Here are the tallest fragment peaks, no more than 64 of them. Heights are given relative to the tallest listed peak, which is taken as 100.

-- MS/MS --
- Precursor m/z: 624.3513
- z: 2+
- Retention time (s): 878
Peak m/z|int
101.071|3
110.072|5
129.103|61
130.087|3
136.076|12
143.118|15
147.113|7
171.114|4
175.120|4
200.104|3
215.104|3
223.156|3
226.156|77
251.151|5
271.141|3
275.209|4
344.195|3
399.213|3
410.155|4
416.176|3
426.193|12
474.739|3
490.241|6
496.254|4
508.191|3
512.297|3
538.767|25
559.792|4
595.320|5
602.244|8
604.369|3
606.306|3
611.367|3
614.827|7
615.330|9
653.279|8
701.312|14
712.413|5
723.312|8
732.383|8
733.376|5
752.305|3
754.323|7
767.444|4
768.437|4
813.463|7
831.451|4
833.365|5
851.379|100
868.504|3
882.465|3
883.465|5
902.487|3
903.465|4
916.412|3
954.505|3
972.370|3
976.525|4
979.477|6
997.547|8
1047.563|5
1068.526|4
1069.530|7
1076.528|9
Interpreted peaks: 110.072 immonium H | 175.120 y1 | 223.156 a2 | 251.151 b2 | 868.504 y8 | 997.547 y9
Candidates, best first: {"HLETHLASLAR": "high"}
Chemical formula: C54H90N18O16; Monoisotopic mass: 1246.6782 Da; Precursor error: +7.9 ppm; Bonds covered: 3 of 10; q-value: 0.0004; From protein: Radical SAM domain protein (DVU_3009, Q726U7); Protein's organism: Nitratidesulfovibrio vulgaris; Order taken from the database: H1-L2, T4-A10
Another precursor seems to contribute: QAAYTTVISHR, charge 2, m/z 623.83; its peaks: 200.104 b2 | 271.141 b3 | 399.213 y3 | 512.297 y4 | 611.367 y5 | 712.413 y6 | 813.463 y7 | 976.525 y8 | 1047.563 y9

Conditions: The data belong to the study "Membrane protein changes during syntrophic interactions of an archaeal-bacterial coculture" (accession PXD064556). Species in the dataset: Nitratidesulfovibrio vulgaris str. Hildenborough and Methanococcus maripaludis S2. Experimental condition: material: whole cells; medium: CCMA medium, anaerobic, 37 °C; time: stationary phase. The digest was prepared with trypsin. Acquisition: HCD on Orbitrap Exploris 480.